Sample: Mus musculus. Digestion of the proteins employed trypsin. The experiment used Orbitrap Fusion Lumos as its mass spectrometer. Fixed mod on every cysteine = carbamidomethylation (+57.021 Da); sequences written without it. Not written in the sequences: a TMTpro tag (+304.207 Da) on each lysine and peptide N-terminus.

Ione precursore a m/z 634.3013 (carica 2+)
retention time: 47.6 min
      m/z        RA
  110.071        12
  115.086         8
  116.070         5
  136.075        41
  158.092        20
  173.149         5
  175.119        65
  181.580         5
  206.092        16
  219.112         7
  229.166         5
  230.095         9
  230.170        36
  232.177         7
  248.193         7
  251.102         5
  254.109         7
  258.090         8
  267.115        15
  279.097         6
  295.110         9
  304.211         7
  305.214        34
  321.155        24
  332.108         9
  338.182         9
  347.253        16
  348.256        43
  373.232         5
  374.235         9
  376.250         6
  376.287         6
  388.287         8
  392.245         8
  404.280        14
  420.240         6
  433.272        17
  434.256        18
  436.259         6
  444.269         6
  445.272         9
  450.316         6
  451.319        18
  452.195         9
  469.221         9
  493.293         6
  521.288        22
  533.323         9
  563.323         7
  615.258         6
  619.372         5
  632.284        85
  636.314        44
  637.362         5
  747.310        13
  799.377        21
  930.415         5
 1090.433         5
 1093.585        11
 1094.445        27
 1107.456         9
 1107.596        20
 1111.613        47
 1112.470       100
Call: SEDYMYR
Estimated confidence: 99%
Close rivals: none in contention
Precursor mass error: +0.4 ppm; Cleavages seen: 6 of 6; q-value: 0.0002; Precursor neutral mass: 1266.588 Da
Peaks accounted for: {"175.12": "y1 +R", "338.18": "y2 +Y", "469.22": "y3 +M", "632.28": "y4 +Y", "747.31": "y5 +D", "392.25": "b1 +S", "521.29": "b2 +E", "636.31": "b3 +D", "799.38": "b4 +Y", "930.42": "b5 +M", "158.09": "y1-NH3", "321.16": "y2-NH3", "452.20": "y3-NH3", "615.26": "y4-NH3", "493.29": "a2", "136.08": "imm(Y)", "305.21": "intact tag"}